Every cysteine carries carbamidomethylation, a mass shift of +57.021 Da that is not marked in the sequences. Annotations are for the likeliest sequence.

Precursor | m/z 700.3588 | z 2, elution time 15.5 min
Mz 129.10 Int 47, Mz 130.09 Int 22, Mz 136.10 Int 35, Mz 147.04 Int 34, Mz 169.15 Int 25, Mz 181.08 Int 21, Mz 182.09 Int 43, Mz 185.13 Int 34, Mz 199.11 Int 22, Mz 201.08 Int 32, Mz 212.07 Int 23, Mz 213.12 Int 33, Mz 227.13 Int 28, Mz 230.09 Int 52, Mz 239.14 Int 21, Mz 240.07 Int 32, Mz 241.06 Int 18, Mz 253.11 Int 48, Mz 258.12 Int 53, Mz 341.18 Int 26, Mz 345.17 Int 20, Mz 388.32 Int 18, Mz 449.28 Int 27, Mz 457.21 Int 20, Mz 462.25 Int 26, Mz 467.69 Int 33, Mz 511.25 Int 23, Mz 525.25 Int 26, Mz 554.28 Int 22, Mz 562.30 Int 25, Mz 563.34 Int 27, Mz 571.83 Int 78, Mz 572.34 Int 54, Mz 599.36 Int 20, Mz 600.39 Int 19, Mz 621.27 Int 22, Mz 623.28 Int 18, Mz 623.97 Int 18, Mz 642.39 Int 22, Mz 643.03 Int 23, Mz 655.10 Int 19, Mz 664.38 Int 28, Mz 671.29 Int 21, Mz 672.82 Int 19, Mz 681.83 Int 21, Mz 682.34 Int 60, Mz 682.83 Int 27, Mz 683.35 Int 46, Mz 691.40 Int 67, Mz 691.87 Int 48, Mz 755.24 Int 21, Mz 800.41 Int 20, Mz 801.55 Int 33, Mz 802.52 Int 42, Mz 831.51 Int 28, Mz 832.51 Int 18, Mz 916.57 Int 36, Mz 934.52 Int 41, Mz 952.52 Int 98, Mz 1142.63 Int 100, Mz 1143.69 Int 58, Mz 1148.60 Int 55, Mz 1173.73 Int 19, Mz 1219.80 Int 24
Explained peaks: 147.04 = y1 | 388.32 = y3 | 572.34 = y5 | 802.52 = y7 | 916.57 = y8 | 1142.63 = y10 | 571.83 = y10(2+) | 258.12 = b2 | 129.10 = y1-H2O | 240.07 = b2-H2O | 230.09 = a2 | 671.29 = a6 | 800.41 = a7 | 691.40 = precursor-H2O(2+) | 1143.69 = y10+i
Peptide candidates:
  QEPENTEALLQK (confidence 0.99)
Monoisotopic mass: 1398.6991 Da
Cleavages seen: 6 of 11
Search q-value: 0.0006
Protein match: Tetratricopeptide TPR_2 repeat protein (Nmar_1019, A9A3I3)
Precursor neutral mass: 1398.703 Da

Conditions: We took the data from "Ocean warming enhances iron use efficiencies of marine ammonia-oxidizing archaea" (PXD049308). The origin of the sample is Nitrosopumilus maritimus SCM1. Experimental condition: strain: SCM1; material: whole cells; medium: trace metal clean medium with 1 mM ammonia. The proteins had been digested by trypsin. The instrument used was Orbitrap Fusion. Fragment tolerance: 0.5 m/z.